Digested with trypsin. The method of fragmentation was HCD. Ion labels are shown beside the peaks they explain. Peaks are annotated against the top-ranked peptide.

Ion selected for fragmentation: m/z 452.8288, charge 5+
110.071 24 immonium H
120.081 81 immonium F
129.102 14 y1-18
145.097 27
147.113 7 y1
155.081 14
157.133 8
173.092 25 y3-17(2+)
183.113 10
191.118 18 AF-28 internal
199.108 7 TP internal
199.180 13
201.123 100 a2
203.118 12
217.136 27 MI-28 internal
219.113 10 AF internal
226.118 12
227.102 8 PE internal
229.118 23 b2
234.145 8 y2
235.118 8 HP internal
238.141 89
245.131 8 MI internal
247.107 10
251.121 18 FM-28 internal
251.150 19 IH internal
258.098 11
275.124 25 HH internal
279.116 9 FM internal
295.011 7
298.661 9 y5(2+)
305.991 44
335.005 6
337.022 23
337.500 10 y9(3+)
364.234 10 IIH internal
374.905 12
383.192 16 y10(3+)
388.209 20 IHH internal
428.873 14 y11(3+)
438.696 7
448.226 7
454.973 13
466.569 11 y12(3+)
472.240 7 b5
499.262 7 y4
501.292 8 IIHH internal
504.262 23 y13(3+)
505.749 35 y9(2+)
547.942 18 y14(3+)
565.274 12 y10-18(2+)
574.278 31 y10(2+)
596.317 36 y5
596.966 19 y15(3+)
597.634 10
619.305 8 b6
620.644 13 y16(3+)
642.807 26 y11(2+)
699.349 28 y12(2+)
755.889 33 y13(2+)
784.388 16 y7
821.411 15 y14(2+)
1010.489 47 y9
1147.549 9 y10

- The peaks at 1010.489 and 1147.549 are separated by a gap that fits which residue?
  gap=137.060; residue=histidine (H); residue mass=137.059

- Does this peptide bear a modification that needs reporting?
  Yes, the peptide is modified: deamidation on N1.

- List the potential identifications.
  N[+0.9840]LATAFMIIHHPESTPHQSK 99%

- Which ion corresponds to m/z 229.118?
  m/z 229.118 is identified as b2, representing the first 2 residues (NL), charge 1+.